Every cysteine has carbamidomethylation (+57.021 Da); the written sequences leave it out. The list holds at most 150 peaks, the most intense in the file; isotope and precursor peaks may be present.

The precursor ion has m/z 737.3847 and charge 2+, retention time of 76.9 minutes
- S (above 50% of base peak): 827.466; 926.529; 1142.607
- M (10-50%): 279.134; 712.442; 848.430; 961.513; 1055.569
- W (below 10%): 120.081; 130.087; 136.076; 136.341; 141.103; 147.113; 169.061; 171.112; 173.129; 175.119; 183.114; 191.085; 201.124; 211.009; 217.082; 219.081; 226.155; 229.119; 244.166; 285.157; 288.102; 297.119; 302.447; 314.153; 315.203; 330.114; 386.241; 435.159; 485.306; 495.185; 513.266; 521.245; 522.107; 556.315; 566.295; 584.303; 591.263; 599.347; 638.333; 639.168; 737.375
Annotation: y1-NH3 130.087, y1 147.113, internal VA 171.112, a2 173.129, b2-H2O 183.114, internal SM-CO 191.085, b2 201.124, internal SE 217.082, internal SM 219.081, y2-H2O 226.155, internal EV 229.119, y2 244.166, internal NVA 285.157, b3-H2O 314.153, y3 315.203, y4 386.241, y5 485.306, y6 599.347, y7 712.442, y8 827.466, y9 926.529, y10 1055.569, y11 1142.607
Sequences that fit:
#1 ISMSEVDLNVAAPK (confidence 99%)
Chemical formula: C63H108N16O22S; Monoisotopic mass: 1472.7545 Da; Intensity explained: 69%; Bonds covered: 12 of 13; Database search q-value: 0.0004; Protein match: Neuroblast differentiation-associated protein AHNAK (AHNAK, Q09666); Position in protein: 569-582; Protein's organism: Homo sapiens; Neutral mass: 1472.755 Da; Residues the ladder does not order: I1-S2

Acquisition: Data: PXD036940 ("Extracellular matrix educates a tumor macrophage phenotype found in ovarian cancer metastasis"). organism=Homo sapiens. The study asks whether the tumor extracellular matrix directly educates tumor-associated macrophage phenotypes in ovarian cancer omental metastasis. Patient metastatic tissues were decellularized, and their ECM composition was profiled by ECM-focused proteomics; these profiles were grouped into ECM composition groups and related to disease score and immune cell counts. Monocytes were then cultured on the decellularized tissues. Conditions of this sample: clinical group: ovarian cancer metastasis; extract: ECM enrichment, urea solubilization, trypsin digest. The sample was digested using trypsin. MS used: Q Exactive.